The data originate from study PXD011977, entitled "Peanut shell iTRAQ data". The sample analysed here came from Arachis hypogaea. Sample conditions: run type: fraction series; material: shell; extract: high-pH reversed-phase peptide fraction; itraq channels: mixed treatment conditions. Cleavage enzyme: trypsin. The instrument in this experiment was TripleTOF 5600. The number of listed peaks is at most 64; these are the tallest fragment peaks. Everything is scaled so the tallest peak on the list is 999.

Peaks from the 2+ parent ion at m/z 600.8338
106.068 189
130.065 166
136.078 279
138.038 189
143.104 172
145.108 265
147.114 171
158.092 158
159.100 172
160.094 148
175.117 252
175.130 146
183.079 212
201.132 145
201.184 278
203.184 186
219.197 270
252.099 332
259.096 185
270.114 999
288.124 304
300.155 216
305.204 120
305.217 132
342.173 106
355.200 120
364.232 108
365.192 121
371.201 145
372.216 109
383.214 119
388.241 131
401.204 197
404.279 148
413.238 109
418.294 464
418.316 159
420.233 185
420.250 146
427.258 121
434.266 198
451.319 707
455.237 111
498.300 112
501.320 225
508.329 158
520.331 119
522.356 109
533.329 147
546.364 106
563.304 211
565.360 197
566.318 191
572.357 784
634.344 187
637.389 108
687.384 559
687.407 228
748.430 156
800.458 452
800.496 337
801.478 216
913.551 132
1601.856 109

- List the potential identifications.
  #1 [Acetyl]-GTSILDALNVR, 0.99

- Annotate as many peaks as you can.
  270.114 b3-H2O
572.357 y5
687.384 y6
800.458 y7
288.124 b3
175.117 y1
501.320 y4
300.155 internal LDA
183.079 b2-H2O
401.204 b4
158.092 y1-NH3
371.201 y3-NH3
913.551 y8
388.241 y3

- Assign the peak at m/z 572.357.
  Identity of m/z 572.357: y5 - the last 5 residues (ALNVR), charge 1+.